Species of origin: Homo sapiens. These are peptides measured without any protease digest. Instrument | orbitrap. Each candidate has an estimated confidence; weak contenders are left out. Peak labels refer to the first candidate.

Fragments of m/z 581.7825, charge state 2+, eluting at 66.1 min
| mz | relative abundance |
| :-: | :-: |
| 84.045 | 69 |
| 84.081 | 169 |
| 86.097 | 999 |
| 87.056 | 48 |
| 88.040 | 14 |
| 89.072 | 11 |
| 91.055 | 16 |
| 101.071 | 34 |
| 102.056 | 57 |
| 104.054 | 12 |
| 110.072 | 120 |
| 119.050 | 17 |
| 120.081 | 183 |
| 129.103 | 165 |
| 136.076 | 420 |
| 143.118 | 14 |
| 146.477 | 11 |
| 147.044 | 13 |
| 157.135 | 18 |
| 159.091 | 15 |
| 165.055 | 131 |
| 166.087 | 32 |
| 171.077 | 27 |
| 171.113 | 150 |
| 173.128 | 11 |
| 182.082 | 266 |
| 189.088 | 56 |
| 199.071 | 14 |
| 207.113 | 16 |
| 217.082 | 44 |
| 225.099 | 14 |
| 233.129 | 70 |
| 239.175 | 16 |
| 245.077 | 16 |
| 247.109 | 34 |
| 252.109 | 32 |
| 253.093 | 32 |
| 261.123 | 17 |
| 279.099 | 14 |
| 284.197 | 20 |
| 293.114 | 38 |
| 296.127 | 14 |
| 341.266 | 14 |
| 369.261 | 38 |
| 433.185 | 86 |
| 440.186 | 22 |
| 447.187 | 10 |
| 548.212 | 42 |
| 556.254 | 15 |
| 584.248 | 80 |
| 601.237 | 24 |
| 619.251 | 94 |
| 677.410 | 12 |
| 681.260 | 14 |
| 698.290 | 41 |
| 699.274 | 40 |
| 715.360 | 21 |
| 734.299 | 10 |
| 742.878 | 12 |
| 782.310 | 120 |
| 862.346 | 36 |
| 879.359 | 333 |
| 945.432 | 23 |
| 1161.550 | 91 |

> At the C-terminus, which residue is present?
It is tyrosine (Y).

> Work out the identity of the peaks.
182.08: y1
296.13: y2
433.19: y3
548.21: y4
619.25: y5
782.31: y6
879.36: y7
440.19: y7(2+)
171.11: b2
284.20: b3
279.10: y2-NH3
601.24: y5-H2O
862.35: y7-NH3
143.12: a2
225.10: int. DH-CO
233.13: int. PY-CO
252.11: int. HN
253.09: int. DH
261.12: int. PY
447.19: int. PYAD
584.25: int. PYADH
698.29: int. PYADHN
86.10: immonium L/I
87.06: immonium N
88.04: immonium D
110.07: immonium H
136.08: immonium Y

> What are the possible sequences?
{"IGLPYADHNY": "secure"}

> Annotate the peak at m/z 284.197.
m/z 284.197 = b3; the first 3 residues (IGL), charge 1+.

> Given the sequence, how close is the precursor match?
The deviation from the calculated m/z of 581.7800 is +4.3 ppm.

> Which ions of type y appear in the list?
y1, y2, y3, y4, y5, y6 and y7.

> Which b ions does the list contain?
b2 and b3.